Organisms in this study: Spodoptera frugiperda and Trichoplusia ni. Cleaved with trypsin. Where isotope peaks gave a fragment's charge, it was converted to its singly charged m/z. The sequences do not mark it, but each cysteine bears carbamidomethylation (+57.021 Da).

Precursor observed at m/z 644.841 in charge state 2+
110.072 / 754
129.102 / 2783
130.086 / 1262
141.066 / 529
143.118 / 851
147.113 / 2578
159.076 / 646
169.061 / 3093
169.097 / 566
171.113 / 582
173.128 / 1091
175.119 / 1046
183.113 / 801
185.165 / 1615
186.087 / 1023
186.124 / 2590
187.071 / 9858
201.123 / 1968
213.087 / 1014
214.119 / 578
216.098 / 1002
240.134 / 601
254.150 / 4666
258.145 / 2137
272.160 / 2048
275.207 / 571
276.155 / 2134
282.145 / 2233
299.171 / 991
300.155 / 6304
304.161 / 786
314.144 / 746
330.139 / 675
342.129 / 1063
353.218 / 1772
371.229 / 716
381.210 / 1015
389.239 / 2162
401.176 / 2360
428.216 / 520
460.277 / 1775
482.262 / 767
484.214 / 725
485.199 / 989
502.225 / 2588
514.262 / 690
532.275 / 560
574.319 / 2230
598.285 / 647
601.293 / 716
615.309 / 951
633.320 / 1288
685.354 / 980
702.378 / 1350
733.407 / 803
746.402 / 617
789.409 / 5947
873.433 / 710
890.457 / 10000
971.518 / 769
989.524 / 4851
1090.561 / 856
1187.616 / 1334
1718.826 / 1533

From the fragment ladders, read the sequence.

Charge 2+ and m/z 644.841 put the neutral mass of the precursor at 1287.667 Da.

From a start of water plus a proton (19.018), the y ions read from the C-terminal end:
y1 147.113: +128.095 = K
y2 276.155: +129.042 = E
y3 389.239: +113.084 = L/I
y4 460.277: +71.038 = A
y5 574.319: +114.042 = N
y6 702.378: +128.059 = Q
y7 789.409: +87.031 = S
y8 890.457: +101.048 = T
y9 989.524: +99.067 = V
Mass difference, last y ion to MH+: 299.15 = possibly L/I + W (order not shown)

Reading from the N-terminal end, the b series starts at a proton (1.007):
b 187.071: +186.064 = possibly W, or A + D, or E + G (order not shown)
b 300.155: +113.084 = L/I

So far the sequence reads (186.064 Da)LVTSQNALEK, with masses in place of the unread parts. L stands for leucine or isoleucine, which have the same mass.

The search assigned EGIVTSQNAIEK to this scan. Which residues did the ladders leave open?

Gap 186.064 -> EG (186.064)
Whole peptide: calculated 1287.667 Da, measured 1287.667.

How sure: almost certain
Peak annotations: y1-H2O at 129.102, y1-NH3 at 130.086, internal GI-CO at 143.118, y1 at 147.113, a2 at 159.076, b2-H2O at 169.061, internal GI at 171.113, internal VT-CO at 173.128, internal VT-H2O at 183.113, internal NA at 186.087, b2 at 187.071, internal VT at 201.123, internal SQ at 216.098, y2-H2O at 258.145, a3 at 272.160, y2 at 276.155, b3-H2O at 282.145, internal NAI at 299.171, b3 at 300.155, internal QNA at 314.144, internal SQN at 330.139, y3-H2O at 371.229, b4-H2O at 381.210, y3 at 389.239, internal SQNA at 401.176, internal NAIE at 428.216, y4 at 460.277, b5-H2O at 482.262, y5 at 574.319, y6-NH3 at 685.354, y6 at 702.378, y7 at 789.409, y8-NH3 at 873.433, y8 at 890.457, y9-H2O at 971.518, y9 at 989.524